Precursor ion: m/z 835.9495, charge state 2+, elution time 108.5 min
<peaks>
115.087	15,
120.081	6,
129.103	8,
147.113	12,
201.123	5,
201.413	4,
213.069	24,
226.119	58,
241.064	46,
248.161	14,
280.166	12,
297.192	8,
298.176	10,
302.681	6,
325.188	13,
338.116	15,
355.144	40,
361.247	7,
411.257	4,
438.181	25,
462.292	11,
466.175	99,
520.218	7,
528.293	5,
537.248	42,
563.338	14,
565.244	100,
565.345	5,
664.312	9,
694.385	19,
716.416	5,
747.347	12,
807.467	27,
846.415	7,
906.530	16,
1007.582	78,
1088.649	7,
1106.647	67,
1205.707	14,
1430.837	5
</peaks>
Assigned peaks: 129.103 y1-H2O, 147.113 y1, 201.123 VT internal, 213.069 a2, 226.119 PQ internal, 241.064 b2, 248.161 y2, 325.188 PQV internal, 338.116 b3, 361.247 y3, 438.181 a4, 462.292 y4, 466.175 b4, 537.248 a5, 563.338 y5, 565.244 b5, 664.312 b6, 694.385 y6, 747.347 b7-H2O, 807.467 y7, 846.415 b8-H2O, 906.530 y8, 1007.582 y9, 1088.649 y10-H2O, 1106.647 y10, 1205.707 y11, 1430.837 y13
Ranked matches:
  C(pyrocam)PPQVVTVLMTTLTK [75%]
  anything else [25%]
Neutral mass: 1669.884 Da

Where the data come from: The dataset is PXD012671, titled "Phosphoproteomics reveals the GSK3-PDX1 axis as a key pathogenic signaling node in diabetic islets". The study covers Homo sapiens and Mus musculus. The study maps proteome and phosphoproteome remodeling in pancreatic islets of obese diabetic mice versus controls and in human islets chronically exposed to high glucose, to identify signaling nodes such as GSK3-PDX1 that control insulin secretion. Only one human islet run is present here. Sample conditions: material: pancreatic islets. The protein sample was treated with trypsin for digestion. Instrument: Q Exactive; fragmentation: HCD.